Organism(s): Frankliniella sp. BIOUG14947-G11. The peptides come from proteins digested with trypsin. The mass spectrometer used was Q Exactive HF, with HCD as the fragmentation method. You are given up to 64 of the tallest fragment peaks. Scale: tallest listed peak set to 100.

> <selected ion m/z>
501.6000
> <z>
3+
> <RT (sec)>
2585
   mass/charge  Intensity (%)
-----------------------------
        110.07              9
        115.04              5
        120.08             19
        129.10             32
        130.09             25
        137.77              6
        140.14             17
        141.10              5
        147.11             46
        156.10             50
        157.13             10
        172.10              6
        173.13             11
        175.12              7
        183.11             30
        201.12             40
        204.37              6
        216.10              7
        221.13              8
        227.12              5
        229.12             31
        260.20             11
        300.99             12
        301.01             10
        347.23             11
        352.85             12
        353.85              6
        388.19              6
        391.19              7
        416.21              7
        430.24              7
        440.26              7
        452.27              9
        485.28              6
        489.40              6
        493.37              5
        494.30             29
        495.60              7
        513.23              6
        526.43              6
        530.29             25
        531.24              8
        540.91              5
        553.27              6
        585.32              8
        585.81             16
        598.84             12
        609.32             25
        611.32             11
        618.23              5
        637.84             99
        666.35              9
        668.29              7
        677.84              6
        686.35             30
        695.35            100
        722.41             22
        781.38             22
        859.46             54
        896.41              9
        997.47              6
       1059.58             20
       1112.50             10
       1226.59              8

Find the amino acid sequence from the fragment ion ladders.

The precursor at m/z 501.6000, charge 3+, has a neutral mass of 1501.778 Da.

With water plus a proton (19.018) as the starting point, the y ladder from the C-terminus reads:
y1 147.11: +128.09 = K
y2 260.20: +113.09 = L/I
y3 347.23: +87.03 = S
y4 494.30: +147.07 = F
y5 609.32: +115.02 = D
y6 722.41: +113.09 = L/I
y7 859.46: +137.05 = H
y(n) 1059.58: +200.12 = a mass that would fit L/I + S, or T + V
From the last y ion up to MH+: 443.21 = residues left unassigned

The b ladder begins at 1.007 (a proton) and is read from the N-terminus:
b2 229.12: +228.11 = a mass that would fit D + L/I, or E + V, or M + P
b(n) 781.38: +552.26 = residues left unassigned

Given the precursor mass, the b ion at 229.12 and the y ion at 1059.58 break bonds that are 215.09 apart: a mass that would fit N + T, or Q + S

These singly charged ions give only part of the sequence: [228.11 Da][215.09 Da][200.12 Da]HLDFSLK. L is written for L/I.

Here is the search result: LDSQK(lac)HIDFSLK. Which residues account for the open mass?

LD accounts for the 228.11 gap (calc. 228.111).
SQ accounts for the 215.09 gap (calc. 215.091).
K(lac) accounts for the 200.12 gap (calc. 200.116).
Whole peptide: calculated 1501.778 Da, measured 1501.778.

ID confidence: very likely
Identified fragments:
695.35 y11 2+
637.84 y10 2+
859.46 y7
147.11 y1
201.12 a2
129.10 y1-H2O
229.12 b2
686.35 y11-H2O 2+
494.30 y4
130.09 y1-NH3
530.29 y8 2+
609.32 y5
781.38 b6
722.41 y6
1059.58 y8
120.08 Imm-F
585.81 y9-NH3 2+
260.20 y2
347.23 y3
110.07 Imm-H
585.32 y9-H2O 2+
531.24 internal DSQK(lac)
216.10 internal SQ
430.24 y7 2+
416.21 internal SQK(lac)
495.60 parent-H2O 3+
391.19 b6 2+
553.27 internal SQK(lac)H